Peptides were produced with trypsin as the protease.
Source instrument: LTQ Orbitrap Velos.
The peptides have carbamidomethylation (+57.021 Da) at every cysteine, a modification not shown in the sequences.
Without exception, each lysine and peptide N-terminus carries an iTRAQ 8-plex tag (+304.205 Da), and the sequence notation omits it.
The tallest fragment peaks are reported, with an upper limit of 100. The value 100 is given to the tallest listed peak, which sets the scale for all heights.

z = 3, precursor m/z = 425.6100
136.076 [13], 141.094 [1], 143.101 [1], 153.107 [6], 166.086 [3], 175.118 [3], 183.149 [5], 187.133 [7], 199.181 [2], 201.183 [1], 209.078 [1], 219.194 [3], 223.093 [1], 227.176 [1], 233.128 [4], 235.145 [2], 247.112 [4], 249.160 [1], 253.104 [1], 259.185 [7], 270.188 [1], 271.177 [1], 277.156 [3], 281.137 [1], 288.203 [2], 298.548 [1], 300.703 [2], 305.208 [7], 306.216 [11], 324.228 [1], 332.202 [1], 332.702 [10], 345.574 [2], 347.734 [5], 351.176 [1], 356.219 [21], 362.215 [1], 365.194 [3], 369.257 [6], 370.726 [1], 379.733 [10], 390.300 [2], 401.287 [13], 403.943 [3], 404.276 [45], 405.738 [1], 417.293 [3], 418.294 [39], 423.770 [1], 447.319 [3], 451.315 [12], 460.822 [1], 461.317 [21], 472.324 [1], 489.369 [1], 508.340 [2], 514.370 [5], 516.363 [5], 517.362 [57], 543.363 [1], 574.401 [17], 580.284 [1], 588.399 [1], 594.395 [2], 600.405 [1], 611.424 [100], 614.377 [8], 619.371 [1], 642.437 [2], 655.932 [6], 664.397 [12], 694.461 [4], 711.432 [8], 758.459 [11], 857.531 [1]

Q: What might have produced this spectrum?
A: LVM(ox)PILIR
Probability: 0.99

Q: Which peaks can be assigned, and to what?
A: 175.118 y(1); 288.203 y(2); 401.287 y(3); 514.370 y(4); 611.424 y(5); 306.216 y(5)++; 758.459 y(6); 379.733 y(6)++; 857.531 y(7); 418.294 b(1); 517.362 b(2); 664.397 b(3); 271.177 y(2)-NH3; 594.395 y(5)-NH3; 694.461 y(6)-CH4SO; 347.734 y(6)-CH4SO++; 600.405 b(3)-CH4SO; 390.300 a(1); 489.369 a(2); 404.276 parent-CH4SO+++; 199.181 IL-CO internal; 227.176 IL internal; 247.112 VM(ox) internal; 324.228 PIL internal

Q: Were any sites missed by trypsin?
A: The peptide contains none.

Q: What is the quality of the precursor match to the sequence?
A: From the calculated m/z, 425.6106, an error of -1.3 ppm follows.

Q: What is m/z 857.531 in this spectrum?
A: It is y(7) at m/z 857.531: the last 7 residues (VMPILIR), charge 1+.